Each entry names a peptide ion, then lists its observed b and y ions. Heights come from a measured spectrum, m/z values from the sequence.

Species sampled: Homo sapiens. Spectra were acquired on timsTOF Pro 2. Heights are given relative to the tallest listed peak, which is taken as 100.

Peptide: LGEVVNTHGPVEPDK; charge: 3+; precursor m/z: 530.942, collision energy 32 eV
262.140	50	y2
300.155	31	b3
359.193	61	y3
399.224	13	b4
439.722	50	y8++
488.235	20	y4
490.246	52	y9++
547.267	47	y10++
596.801	47	y11++
646.336	51	y12++
684.356	21	y6
710.857	35	y13++
739.368	41	y14++
741.378	100	y7
878.437	46	y8
979.484	26	y9
1093.527	28	y10
1192.596	16	y11
1291.664	23	y12

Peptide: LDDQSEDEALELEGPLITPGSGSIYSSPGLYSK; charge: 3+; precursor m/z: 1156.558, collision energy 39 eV
397.208	94	y3
510.292	22	y4
664.366	83	y6
750.372	48	y15++
751.398	38	y7
800.896	100	y16++
838.430	12	y8
991.017	67	y20++
1001.494	26	y9
1116.469	24	b10
1345.663	10	y13
1358.596	27	b12
1544.660	44	b14
1600.785	74	y16

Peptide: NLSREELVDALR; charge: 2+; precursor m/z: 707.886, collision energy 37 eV
359.240	79	y3
573.336	31	y5
686.420	71	y6
729.353	50	b6
815.462	100	y7
842.437	71	b7
944.505	30	y8
1056.532	65	b9
1127.569	14	b10

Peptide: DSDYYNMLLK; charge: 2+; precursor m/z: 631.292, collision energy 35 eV
260.197	49	y2
318.093	55	b3
373.281	60	y3
481.157	39	b4
504.321	38	y4
618.364	54	y5
781.428	100	y6
889.303	34	b7
944.491	16	y7
1059.518	26	y8

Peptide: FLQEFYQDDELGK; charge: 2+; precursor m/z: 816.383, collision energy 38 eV
261.160	3	b2
317.218	36	y3
389.218	59	b3
446.261	20	y4
518.261	32	b4
561.288	18	y5
665.329	13	b5
676.315	34	y6
804.373	55	y7
828.393	20	b6
956.451	3	b7
967.437	100	y8
1071.478	2	b8
1114.505	68	y9
1186.505	11	b9
1243.548	15	y10
1315.548	13	b10
1371.606	14	y11
1428.632	11	b11

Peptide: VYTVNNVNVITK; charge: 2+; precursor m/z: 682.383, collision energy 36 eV
263.139	100	b2
361.245	77	y3
364.187	72	b3
574.356	32	y5
673.424	82	y6
901.510	76	y8
1000.579	68	y9
1101.626	85	y10

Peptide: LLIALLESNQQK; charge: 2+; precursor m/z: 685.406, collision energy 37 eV
227.175	98	b2
275.171	74	y2
340.259	54	b3
403.230	47	y3
411.297	69	b4
517.273	55	y4
524.381	61	b5
604.305	34	y5
637.465	26	b6
733.348	100	y6
846.432	78	y7
959.516	11	y8
1030.553	26	y9
1143.637	58	y10

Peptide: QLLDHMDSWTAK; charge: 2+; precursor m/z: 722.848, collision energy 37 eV
242.150	84	b2
355.234	81	b3
470.261	65	b4
505.277	100	y4
592.309	43	y5
607.320	58	b5
707.336	79	y6
838.376	24	y7
853.387	64	b7
940.419	54	b8
975.435	40	y8
1090.462	43	y9
1126.499	69	b9
1203.546	55	y10

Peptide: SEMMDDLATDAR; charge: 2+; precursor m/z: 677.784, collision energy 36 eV
217.082	53	b2
246.156	58	y2
348.122	100	b3
361.183	42	y3
462.231	33	y4
479.163	28	b4
533.268	62	y5
646.352	56	y6
761.379	74	y7
876.406	86	y8
1007.446	50	y9
1138.487	31	y10

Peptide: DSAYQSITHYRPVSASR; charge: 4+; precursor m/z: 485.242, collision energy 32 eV
333.188	65	y3
420.220	84	y4
468.257	96	y8++
519.289	41	y5
536.786	100	y9++
587.310	75	y10++
616.341	58	y6
643.852	79	y11++
687.368	81	y12++
751.397	71	y13++

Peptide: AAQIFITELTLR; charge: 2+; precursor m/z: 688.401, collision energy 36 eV
271.140	100	b3
384.224	36	b4
389.251	40	y3
502.335	12	y4
531.293	20	b5
631.377	26	y5
732.425	93	y6
845.509	35	y7
992.578	47	y8
1105.662	53	y9
1233.720	13	y10

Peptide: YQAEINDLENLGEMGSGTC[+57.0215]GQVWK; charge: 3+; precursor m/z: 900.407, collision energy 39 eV
468.224	51	y8++
492.209	61	b4
560.319	61	y4
605.293	37	b5
719.336	64	b6
777.371	83	y6
812.366	100	y15++
834.363	67	b7
935.440	53	y8
1022.472	87	y9
1076.490	46	b9
1079.494	28	y10
1190.532	76	b10
1210.534	47	y11
1339.577	39	y12
1360.638	61	b12
1396.598	47	y13

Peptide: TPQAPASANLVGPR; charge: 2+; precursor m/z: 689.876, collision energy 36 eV
329.193	55	y3
398.203	88	b4
428.262	18	y4
566.293	17	b6
653.325	54	b7
655.389	55	y6
724.362	14	b8
726.426	35	y7
813.458	26	y8
884.495	8	y9
981.548	100	y10
1052.585	41	y11
1180.643	53	y12